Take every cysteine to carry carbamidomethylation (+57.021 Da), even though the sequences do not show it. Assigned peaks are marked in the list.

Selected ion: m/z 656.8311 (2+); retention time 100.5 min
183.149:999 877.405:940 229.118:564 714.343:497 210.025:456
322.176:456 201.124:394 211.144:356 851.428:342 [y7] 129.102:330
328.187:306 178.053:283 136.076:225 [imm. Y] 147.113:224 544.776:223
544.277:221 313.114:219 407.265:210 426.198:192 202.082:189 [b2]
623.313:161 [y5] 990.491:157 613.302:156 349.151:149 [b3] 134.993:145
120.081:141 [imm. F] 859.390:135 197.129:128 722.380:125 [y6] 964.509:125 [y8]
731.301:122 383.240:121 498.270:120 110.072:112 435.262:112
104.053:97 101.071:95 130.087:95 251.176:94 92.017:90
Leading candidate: SNFIEVYTPSR
Confidence: 99%
Modified residues: none
Chemical formula: C59H89N15O19
Precursor mass error: +1.3 ppm
Intensity explained: 14%
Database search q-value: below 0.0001

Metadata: Origin (species): Drosophila melanogaster. Conditions of this sample: material: whole larvae lysate; extract: anti-Myc immunoprecipitation. Digestion enzyme: trypsin. The instrument in this experiment was Q Exactive.